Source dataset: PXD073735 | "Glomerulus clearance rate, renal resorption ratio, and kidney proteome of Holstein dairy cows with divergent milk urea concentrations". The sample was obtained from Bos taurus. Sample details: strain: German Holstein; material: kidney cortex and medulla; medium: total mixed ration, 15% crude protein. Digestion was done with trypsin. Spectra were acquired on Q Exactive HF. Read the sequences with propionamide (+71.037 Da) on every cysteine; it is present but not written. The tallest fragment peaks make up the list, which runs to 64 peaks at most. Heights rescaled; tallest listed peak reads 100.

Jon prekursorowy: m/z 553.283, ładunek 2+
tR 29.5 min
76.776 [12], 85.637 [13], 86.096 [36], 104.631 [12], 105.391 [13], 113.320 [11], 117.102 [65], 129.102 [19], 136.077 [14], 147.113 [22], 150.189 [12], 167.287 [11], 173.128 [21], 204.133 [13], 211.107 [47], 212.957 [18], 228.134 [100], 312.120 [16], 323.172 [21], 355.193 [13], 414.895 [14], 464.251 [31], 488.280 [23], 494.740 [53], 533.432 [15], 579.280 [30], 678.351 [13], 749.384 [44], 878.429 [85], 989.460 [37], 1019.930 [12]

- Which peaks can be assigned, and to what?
  y1-18 at 129.102, y1 at 147.113, b2-17 at 211.107, b2 at 228.134, y4 at 464.251, y9-18^2+ at 494.740, y5 at 579.280, y6 at 678.351, y7 at 749.384, y8 at 878.429, y9-17 at 989.460

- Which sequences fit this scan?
  1. VQEAVDSMVK - confident

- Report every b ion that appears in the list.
  b2.

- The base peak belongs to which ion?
  Ion b2 is the peak at m/z 228.134: the first 2 residues (VQ), charge 1+.